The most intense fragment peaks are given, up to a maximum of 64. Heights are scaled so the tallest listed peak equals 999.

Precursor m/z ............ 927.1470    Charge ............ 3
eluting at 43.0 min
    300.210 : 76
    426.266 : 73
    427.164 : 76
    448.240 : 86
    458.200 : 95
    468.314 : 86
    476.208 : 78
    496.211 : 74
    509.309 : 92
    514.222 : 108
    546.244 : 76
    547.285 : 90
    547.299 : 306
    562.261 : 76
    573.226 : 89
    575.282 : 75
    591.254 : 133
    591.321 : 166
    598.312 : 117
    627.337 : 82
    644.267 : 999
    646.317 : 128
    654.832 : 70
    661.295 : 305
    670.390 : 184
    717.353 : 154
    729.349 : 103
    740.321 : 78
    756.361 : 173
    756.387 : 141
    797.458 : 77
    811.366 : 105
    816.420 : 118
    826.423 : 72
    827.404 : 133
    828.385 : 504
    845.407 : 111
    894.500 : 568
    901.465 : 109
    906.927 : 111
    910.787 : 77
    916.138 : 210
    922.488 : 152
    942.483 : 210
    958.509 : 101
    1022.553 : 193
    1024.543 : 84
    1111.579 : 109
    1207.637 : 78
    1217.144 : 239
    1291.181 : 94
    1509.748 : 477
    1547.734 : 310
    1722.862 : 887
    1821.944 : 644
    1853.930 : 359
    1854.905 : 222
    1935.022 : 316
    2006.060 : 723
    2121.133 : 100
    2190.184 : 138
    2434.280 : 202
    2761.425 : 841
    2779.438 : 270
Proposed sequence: QAFENAIALVAAAGGSTNAQPHIVAMAR
Reliability: 0.99
Could also be: -
PTMs: none | Molecular formula: C120H195N37O37S | Precursor error: -1.6 ppm | Backbone bonds with an ion: 16 of 27 | Protein match: D-xylonate dehydratase (xylD, Q9A9Z2) | Taxon: Caulobacter vibrioides | Precursor neutral mass: 2778.419 Da | Order taken from the database: Q1-F3, G14-T17, N18-A19, H22-I23, A25-R28
Matched peaks:
448.24 → y4
547.30 → y5 +V
797.46 → y7 +HI
894.50 → y8 +P
1022.55 → y9 +Q
1207.64 → y11 +NA
1509.75 → y15
826.42 → y17^2 +AA
1722.86 → y18 +A
1821.94 → y19 +V
1935.02 → y20 +L
2006.06 → y21 +A
2190.18 → y23 +AI
1217.14 → y25^2 +EN
476.21 → b4
661.30 → b6 +NA
845.41 → b8 +IA
958.51 → b9 +L
458.20 → b4-H2O
573.23 → b5-NH3
644.27 → b6-NH3
756.36 → b7-H2O
827.40 → b8-H2O
828.39 → b8-NH3
1111.58 → b11-NH3
2779.44 → precursor

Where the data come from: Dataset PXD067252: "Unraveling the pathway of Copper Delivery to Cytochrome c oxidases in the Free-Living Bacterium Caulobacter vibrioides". The sample was taken from Caulobacter vibrioides NA1000. Experimental condition: strain: NA1000; material: whole cells. The enzyme used for digestion was trypsin. Data acquired on timsTOF Pro.